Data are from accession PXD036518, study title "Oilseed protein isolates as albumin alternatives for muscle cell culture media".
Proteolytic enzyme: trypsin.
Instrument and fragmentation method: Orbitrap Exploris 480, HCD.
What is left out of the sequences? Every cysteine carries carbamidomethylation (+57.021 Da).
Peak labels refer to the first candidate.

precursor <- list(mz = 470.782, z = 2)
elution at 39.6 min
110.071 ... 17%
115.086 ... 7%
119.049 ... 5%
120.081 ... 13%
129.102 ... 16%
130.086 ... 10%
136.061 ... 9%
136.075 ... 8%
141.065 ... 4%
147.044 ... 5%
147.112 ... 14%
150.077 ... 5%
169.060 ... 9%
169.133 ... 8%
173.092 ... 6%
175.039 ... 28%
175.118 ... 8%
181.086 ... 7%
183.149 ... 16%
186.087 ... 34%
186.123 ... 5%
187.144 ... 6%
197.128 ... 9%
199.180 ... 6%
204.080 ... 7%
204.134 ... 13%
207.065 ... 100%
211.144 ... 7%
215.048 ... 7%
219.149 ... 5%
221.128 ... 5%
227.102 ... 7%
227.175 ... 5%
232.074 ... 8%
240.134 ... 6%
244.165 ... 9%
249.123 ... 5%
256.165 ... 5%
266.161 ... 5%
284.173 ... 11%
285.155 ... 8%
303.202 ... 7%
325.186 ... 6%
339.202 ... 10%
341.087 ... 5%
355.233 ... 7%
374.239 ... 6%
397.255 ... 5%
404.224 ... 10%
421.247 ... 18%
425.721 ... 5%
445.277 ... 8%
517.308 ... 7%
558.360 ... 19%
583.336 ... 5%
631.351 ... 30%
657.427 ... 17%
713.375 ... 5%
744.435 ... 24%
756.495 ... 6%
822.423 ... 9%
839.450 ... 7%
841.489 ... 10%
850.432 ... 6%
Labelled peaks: [(175.118, "y_1"), (404.224, "y_4"), (517.308, "y_5"), (631.351, "y_6"), (744.435, "y_7"), (841.489, "y_8"), (421.247, "y_8 2+"), (197.128, "b_2"), (169.133, "a_2")]
Candidate sequences: {"VPLNIAGTR": "75%", "VPINIAGTR": "20%"}